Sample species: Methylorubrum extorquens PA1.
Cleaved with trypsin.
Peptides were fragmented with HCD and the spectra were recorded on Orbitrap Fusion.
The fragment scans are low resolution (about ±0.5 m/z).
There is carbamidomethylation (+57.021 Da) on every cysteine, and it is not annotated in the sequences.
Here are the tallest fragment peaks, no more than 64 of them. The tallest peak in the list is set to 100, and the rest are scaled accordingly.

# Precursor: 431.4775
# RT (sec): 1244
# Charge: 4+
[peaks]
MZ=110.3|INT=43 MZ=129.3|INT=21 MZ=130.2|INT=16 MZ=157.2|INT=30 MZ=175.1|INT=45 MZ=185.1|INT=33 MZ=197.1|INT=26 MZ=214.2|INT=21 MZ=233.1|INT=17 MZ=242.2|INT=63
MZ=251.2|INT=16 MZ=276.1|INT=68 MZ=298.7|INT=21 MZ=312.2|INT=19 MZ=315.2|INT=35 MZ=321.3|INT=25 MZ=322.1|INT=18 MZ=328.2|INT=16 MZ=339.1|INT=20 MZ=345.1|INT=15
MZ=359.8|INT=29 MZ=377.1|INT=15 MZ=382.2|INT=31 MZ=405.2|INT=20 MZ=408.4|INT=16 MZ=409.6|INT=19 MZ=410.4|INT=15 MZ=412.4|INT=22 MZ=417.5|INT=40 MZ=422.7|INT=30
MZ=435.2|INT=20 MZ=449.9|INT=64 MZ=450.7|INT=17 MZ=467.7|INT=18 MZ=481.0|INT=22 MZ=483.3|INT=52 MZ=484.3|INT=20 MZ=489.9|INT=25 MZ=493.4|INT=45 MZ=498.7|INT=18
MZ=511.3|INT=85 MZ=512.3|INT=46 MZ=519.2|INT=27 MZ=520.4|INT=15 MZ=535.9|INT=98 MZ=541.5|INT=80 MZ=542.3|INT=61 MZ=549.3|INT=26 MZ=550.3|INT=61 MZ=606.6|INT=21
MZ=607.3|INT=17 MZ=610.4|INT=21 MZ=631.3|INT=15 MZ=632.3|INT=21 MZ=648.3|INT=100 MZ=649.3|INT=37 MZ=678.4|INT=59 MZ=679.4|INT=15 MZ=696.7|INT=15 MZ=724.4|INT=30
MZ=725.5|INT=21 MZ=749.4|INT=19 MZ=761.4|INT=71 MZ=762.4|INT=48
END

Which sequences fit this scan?
  TGRPVISNHLENETR	99%

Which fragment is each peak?
110.3 H immonium, 175.1 y1, 276.1 y2, 315.2 b3, 405.2 y3, 412.4 b4, 449.9 y7^2+, 483.3 b13^3+ or a5, 511.3 b5, 519.2 y4, 550.3 y9^2+, 607.3 y10^2+ or b6-NH3, 631.3 y5-NH3, 648.3 y5, 649.3 y5 M+1, 724.4 b13^2+, 761.4 y6

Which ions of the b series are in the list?
b3, b4, b5 and b13.

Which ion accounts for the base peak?
That peak, m/z 648.3, is y5: the last 5 residues (ENETR), charge 1+.